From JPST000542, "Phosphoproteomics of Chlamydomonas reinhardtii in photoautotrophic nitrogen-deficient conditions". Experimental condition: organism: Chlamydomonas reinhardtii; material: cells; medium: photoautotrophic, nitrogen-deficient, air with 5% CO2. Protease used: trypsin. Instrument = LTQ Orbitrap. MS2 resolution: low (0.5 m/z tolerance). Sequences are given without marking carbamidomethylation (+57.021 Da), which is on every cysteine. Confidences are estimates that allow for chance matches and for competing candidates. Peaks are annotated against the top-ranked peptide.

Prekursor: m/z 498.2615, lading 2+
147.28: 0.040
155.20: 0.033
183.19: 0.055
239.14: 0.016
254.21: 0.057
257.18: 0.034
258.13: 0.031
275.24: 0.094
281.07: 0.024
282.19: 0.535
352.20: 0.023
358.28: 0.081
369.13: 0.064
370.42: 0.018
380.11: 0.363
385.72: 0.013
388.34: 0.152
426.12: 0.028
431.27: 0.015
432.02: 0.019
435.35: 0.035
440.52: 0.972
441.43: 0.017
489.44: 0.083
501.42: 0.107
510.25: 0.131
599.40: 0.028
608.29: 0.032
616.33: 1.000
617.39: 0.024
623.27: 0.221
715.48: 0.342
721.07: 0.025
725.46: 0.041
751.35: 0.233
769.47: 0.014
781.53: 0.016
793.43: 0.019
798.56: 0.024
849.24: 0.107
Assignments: 147.28 is y1, 183.19 is b2-H3PO4, 257.18 is y2-H2O, 275.24 is y2, 281.07 is b2, 282.19 is b3-H3PO4, 352.20 is a3, 358.28 is y6²⁺, 380.11 is b3, 388.34 is y3, 489.44 is parent-H2O²⁺, 501.42 is y4, 510.25 is b5-H3PO4, 599.40 is y5-NH3, 608.29 is b5, 616.33 is y5, 617.39 is y5 iso1, 623.27 is b6-H3PO4, 715.48 is y6, 751.35 is b7-H3PO4
Likeliest peptide: S(+79.97)LVDLLQK
Posterior probability: 99%
Mods: phosphorylation on S1 | Molecular formula: C41H75N10O16P | Precursor mass error: -1.6 ppm | Bond coverage: 6 of 7 | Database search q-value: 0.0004 | Measured neutral mass: 994.508 Da | Order taken from the database: S1-L2